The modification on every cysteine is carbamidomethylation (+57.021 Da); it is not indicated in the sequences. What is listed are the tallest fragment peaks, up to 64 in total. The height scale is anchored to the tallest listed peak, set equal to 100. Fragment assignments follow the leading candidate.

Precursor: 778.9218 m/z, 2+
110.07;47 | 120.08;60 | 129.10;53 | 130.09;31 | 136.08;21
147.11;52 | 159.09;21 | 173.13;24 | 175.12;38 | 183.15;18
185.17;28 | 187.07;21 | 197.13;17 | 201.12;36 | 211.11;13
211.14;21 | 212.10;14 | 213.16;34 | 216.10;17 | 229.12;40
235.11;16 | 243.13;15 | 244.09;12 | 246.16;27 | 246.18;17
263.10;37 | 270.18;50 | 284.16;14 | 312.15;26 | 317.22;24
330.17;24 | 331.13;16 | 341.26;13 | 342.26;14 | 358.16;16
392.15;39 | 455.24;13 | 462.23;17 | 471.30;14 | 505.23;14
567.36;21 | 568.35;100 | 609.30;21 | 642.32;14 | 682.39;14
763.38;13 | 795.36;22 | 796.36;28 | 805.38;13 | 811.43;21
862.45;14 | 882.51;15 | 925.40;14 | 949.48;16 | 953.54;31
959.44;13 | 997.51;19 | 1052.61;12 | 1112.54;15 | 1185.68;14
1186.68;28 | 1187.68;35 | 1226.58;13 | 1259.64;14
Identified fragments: 120.08 imm(F), 129.10 y1-H2O, 130.09 y1-NH3, 147.11 y1, 235.11 a2, 263.10 b2, 358.16 int. DEL, 392.15 b3, 471.30 y4, 505.23 b4, 568.35 y5, 882.51 y8, 953.54 y9, 1052.61 y10
Best hit: FDELVASNLPPNLK
ID confidence: 98%
Precursor mass error: +2.8 ppm; Backbone bonds with an ion: 8 of 13; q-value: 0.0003; Precursor neutral mass: 1555.829 Da

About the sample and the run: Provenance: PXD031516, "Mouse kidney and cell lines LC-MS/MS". The biological source of the sample is Mus musculus. Digest: trypsin. The data were collected using HCD fragmentation.